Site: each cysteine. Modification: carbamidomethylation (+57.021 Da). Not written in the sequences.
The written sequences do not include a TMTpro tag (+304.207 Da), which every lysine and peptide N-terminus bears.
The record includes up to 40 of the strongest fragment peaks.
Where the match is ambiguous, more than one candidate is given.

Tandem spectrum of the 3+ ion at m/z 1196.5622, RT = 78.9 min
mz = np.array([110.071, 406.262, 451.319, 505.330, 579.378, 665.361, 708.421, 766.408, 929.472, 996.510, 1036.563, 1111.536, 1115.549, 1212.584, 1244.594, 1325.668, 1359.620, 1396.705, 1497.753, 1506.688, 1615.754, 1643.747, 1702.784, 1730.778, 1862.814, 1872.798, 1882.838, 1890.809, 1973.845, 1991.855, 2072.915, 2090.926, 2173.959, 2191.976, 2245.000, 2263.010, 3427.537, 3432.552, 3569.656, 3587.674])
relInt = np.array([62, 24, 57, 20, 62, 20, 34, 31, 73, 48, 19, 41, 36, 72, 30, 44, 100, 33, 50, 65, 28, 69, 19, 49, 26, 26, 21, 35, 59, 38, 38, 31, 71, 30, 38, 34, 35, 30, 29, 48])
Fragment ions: 110.07 (imm H), 406.26 (b1), 451.32 (y1), 505.33 (b2), 579.38 (y3), 665.36 (b3), 708.42 (y4), 766.41 (b4), 929.47 (b5), 996.51 (y6), 1111.54 (y7), 1115.55 (b6), 1212.58 (y8), 1244.59 (b7), 1325.67 (y9), 1359.62 (b8), 1396.71 (y10), 1497.75 (y11), 1506.69 (b9), 1615.75 (a10), 1643.75 (b10), 1702.78 (a11), 1730.78 (b11), 1862.81 (a12), 1872.80 (b12-H2O), 1890.81 (b12), 1973.85 (b13-H2O), 1991.86 (b13), 2072.92 (b14-H2O), 2090.93 (b14), 2173.96 (b15-H2O), 2191.98 (b15), 2245.00 (b16-H2O), 2263.01 (b16), 3587.67 (precursor)
Best match: TVCTYWEDFHSCTVTALTDCQEGAK - 99%
PTMs: only the fixed ones
Chemical formula: C142[13C]14H237N35[15N]4O51S3
Calculated mass: 3586.6664 Da
Mass error: -0.5 ppm
Intensity explained: 92%
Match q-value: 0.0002
Protein's organism: Rattus norvegicus
Observed mass: 3586.665 Da

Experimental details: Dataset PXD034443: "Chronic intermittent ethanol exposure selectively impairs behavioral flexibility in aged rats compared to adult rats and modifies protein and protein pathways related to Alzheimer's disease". Taxon: Rattus norvegicus. The sample: material: hippocampus; time: young adult (8 weeks old at start); tmt mix: ethanol gavage and water gavage rats; fraction: 24. The digesting enzyme was trypsin. The data come from Q Exactive HF.